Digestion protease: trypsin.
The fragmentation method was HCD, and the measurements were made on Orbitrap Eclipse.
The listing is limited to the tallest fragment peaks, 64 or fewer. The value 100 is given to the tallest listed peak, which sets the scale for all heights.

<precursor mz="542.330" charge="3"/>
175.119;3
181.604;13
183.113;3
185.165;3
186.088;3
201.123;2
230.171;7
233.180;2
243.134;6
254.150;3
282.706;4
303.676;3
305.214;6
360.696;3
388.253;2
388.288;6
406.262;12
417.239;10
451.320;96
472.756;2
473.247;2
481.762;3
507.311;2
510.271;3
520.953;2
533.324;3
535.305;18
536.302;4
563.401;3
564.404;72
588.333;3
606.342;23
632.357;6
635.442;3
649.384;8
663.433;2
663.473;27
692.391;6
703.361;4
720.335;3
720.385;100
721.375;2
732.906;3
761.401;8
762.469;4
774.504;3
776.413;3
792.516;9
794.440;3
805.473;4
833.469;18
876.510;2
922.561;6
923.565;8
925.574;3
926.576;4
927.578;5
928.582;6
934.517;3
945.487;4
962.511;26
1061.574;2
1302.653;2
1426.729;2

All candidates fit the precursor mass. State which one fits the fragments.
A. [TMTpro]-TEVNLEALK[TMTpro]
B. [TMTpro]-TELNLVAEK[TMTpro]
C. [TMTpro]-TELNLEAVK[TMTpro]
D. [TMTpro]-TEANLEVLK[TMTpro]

D fits best. Per candidate, the matched b and y ions number 7 for A, 3 for B, 3 for C and 12 for D.

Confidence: 99%
Fragment assignments: 720.385: b4, 451.320: y1, 564.404: y2, 663.473: y3, 962.511: b6, 606.342: b3, 833.469: b5, 535.305: b2, 406.262: b1, 792.516: y4, 305.214: tag ion, 243.134: int LE, 692.391: a4, 805.473: a5, 945.487: b6-NH3, 282.706: y2(2+), 703.361: b4-NH3, 588.333: b3-H2O, 186.088: int AN, 774.504: y4-H2O, 934.517: a6, 1061.574: b7, 507.311: a2